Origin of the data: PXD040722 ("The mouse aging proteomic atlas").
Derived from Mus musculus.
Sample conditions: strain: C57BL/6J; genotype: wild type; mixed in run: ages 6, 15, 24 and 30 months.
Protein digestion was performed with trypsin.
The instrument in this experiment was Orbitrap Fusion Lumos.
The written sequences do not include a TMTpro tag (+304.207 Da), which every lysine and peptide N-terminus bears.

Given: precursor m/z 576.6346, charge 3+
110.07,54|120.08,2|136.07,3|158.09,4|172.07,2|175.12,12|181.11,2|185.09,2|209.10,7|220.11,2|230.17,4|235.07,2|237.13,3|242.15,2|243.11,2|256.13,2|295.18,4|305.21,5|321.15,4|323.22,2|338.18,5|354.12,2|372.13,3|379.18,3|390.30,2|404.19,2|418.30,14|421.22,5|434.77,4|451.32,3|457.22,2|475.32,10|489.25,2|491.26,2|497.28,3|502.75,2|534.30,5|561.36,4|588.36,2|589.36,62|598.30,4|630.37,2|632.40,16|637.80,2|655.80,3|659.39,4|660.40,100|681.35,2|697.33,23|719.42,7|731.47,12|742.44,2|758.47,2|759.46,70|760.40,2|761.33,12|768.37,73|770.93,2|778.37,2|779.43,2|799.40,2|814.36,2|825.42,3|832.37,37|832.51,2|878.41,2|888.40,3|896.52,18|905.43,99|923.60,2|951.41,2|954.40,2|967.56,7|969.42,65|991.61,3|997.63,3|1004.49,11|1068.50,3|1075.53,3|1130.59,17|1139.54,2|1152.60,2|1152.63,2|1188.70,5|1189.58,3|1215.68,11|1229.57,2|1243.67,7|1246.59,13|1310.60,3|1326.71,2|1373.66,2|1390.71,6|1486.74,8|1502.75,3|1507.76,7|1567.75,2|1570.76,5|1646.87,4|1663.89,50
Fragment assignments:
- 175.12: y_1 +R
- 338.18: y_2 +Y
- 598.30: y_4 +IM(+15.99)
- 761.33: y_5 +M(+31.99)
- 832.37: y_6 +A
- 969.42: y_7 +H
- 1068.50: y_8 +V
- 1139.54: y_9 +A
- 1310.60: y_11 +GN
- 655.80: y_11++
- 418.30: b_1 +L
- 475.32: b_2 +G
- 589.36: b_3 +N
- 660.40: b_4 +A
- 759.46: b_5 +V
- 896.52: b_6 +H
- 967.56: b_7 +A
- 1130.59: b_8 +M(+31.99)
- 1243.67: b_9 +I
- 1390.71: b_10 +M(+15.99)
- 158.09: y_1-NH3
- 321.15: y_2-NH3
- 421.22: y_3-CH4SO
- 534.30: y_4-CH4SO
- 697.33: y_5-CH4SO
- 768.37: y_6-CH4SO
- 905.43: y_7-CH4SO
- 1004.49: y_8-CH4SO
- 1075.53: y_9-CH4SO
- 1189.58: y_10-CH4SO
- 1246.59: y_11-CH4SO
- 742.44: b_5-NH3
- 1326.71: b_10-CH4SO
- 390.30: a_1
- 561.36: a_3
- 632.40: a_4
- 731.47: a_5
- 1215.68: a_9
- 172.07: int(GN)
- 181.11: int(HA-CO)
- 209.10: int(HA)
- 235.07: int(AM(+31.99))
- 237.13: int(VH)
- 243.11: int(GNA)
- 372.13: int(HAM(+31.99))
- 110.07: imm(H)
- 136.07: imm(Y)
- 305.21: cleaved tag
Shortlist: {"LGNAVHAM(+31.99)IM(+15.99)YR": "90%"}
Modifications: dioxidation on M8 and oxidation on M10
Formula: C68[13C]7H123N19[15N]2O21S2
Calculated mass: 1726.8819 Da
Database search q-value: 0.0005
Observed mass: 1726.882 Da
Order not fixed by the main ion series: none